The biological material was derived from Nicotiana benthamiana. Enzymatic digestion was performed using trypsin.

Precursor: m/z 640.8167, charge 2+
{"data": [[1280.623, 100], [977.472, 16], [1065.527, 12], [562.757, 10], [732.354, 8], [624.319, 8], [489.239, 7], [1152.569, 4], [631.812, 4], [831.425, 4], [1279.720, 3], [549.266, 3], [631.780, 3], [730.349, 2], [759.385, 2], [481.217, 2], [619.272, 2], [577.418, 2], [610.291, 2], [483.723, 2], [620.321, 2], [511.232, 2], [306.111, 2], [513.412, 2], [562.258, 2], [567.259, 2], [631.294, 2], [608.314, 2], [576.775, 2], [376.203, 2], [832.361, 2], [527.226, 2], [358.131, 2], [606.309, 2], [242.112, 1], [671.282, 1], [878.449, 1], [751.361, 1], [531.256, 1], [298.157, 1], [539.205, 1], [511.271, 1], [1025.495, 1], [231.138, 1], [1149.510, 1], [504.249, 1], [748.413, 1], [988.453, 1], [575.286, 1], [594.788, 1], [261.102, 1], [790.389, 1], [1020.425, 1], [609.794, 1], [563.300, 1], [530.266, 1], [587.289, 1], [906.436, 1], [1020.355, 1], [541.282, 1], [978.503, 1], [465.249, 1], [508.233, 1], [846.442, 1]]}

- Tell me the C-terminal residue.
  Arginine, written R.

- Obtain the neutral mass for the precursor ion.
  It is 1279.619 Da, since (m/z − 1.00728) × 2 gives that value.

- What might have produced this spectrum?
  GASPHVLDEAER [99%]

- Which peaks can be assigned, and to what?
  int. HVLD 465.249 | b(10)++ 489.239 | y(4) 504.249 | y(5) 619.272 | parent-H2O++ 631.812 | y(6) 732.354 | b(8)-H2O 759.385 | y(7) 831.425 | b(9) 906.436 | b(10) 977.472 | y(9) 1065.527 | y(10) 1152.569 | parent 1280.623

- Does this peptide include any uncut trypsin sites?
  None were missed.

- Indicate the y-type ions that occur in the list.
  y4, y5, y6, y7, y9 and y10.